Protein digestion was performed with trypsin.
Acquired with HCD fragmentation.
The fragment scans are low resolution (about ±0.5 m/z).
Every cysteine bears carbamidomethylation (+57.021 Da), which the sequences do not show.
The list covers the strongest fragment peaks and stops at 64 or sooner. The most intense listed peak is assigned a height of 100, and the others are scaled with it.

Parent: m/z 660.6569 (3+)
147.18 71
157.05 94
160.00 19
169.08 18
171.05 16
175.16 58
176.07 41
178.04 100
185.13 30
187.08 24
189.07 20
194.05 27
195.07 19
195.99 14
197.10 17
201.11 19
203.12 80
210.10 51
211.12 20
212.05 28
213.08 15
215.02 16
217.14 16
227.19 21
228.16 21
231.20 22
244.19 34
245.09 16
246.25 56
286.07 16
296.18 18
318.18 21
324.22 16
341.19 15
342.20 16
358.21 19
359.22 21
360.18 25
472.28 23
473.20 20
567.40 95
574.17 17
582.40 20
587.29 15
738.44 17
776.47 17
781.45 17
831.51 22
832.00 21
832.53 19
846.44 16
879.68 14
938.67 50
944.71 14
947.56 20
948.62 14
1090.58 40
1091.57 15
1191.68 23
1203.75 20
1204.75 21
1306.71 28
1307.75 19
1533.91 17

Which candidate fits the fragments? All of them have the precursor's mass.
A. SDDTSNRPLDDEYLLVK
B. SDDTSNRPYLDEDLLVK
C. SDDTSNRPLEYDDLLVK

B, sequence SDDTSNRPYLDEDLLVK.

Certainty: 99%
Identified fragments: y_1 147.18, y_2 246.25, y_3 359.22, y_4 472.28, y_5 587.29, y_7 831.51, y_8 944.71, y_10 1204.75, y_13^2 781.45, y_14^2 832.00, b_2 203.12, b_3 318.18, b_4^2 210.10, b_7 776.47, y_9-17 1090.58, b_2-18 185.13, a_2 175.16, y_9-17 13C 1091.57